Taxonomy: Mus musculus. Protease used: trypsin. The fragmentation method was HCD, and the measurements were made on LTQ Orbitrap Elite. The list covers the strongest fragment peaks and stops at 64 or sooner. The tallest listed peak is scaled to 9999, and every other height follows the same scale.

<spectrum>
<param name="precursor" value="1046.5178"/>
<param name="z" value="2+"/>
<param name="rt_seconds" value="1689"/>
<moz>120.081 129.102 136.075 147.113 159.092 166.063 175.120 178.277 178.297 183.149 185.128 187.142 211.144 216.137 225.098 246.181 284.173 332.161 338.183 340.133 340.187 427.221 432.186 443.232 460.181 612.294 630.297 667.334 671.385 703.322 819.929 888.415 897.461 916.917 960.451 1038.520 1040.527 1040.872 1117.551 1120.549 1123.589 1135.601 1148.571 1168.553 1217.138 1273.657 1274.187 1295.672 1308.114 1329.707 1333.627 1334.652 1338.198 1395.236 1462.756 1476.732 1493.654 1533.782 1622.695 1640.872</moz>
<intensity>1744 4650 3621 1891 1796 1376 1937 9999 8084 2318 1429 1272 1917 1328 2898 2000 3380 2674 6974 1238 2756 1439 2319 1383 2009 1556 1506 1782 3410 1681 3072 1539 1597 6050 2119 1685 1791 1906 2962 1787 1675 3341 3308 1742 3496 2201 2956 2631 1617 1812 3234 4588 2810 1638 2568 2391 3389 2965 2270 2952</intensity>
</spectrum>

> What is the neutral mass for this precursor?
The expression (m/z − 1.00728) × 2 evaluates to 2091.021 Da.

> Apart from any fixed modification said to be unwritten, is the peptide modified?
No modification to report.

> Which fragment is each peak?
147.113: y1 +K, 246.181: y2 +V, 671.385: y6, 1148.571: y11, 1334.652: y12 +W, 1462.756: y13 +K, 1533.782: y14 +A, 460.181: b4, 630.297: b6 +VA, 888.415: b16 2+, 129.102: y1-H2O, 432.186: a4, 159.092: imm. W

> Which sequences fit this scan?
TGDWVAKWTSASMPWAAVK, high, 99%